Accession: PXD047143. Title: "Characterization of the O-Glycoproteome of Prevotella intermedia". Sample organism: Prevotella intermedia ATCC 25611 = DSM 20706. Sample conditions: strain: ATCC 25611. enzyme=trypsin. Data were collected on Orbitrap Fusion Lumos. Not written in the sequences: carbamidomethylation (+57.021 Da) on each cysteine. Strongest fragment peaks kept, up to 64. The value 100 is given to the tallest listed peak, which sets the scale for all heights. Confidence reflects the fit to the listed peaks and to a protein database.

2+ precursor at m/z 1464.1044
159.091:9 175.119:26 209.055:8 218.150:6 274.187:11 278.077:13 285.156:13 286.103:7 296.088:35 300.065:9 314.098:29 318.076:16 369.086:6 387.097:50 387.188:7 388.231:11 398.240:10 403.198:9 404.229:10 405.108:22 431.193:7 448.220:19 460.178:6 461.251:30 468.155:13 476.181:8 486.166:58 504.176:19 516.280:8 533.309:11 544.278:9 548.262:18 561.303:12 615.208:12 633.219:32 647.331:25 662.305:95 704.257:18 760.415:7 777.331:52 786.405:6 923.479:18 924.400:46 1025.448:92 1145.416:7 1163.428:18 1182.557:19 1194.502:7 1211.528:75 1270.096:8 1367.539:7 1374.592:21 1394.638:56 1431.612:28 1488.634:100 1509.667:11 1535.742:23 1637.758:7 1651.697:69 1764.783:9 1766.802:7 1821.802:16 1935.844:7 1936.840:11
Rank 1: [+42.0106]-DCSVEASGGSNGLYGGYWTFDNCNVR (prob. 90%)
Modifications: acetylation on the N-terminus; Elemental formula: C123H175N35O45S2; Theoretical neutral mass: 2926.1923 Da; Error: +0.7 ppm; Cleavages seen: 21 of 25; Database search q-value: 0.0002; Observed mass: 2926.194 Da; Order not fixed by the main ion series: D1-C2, S7-S10
Peak labels: 175.119 [y_1]; 274.187 [y_2]; 388.231 [y_3]; 548.262 [y_4]; 662.305 [y_5]; 777.331 [y_6]; 924.400 [y_7]; 1025.448 [y_8]; 1211.528 [y_9]; 1374.592 [y_10]; 1431.612 [y_11]; 1488.634 [y_12]; 1651.697 [y_13]; 1764.783 [y_14]; 1821.802 [y_15]; 1935.844 [y_16]; 318.076 [b_2]; 405.108 [b_3]; 504.176 [b_4]; 633.219 [b_5]; 704.257 [b_6]; 1163.428 [b_12]; 1194.502 [y_9-NH3]; 300.065 [b_2-H2O]; 387.097 [b_3-H2O]; 486.166 [b_4-H2O]; 615.208 [b_5-H2O]; 1145.416 [b_12-H2O]; 476.181 [a_4]; 285.156 [int NGL]; 387.188 [int SVEA]; 448.220 [int NGLY]; 159.091 [W immonium]; 1936.840 [y_16 M+1]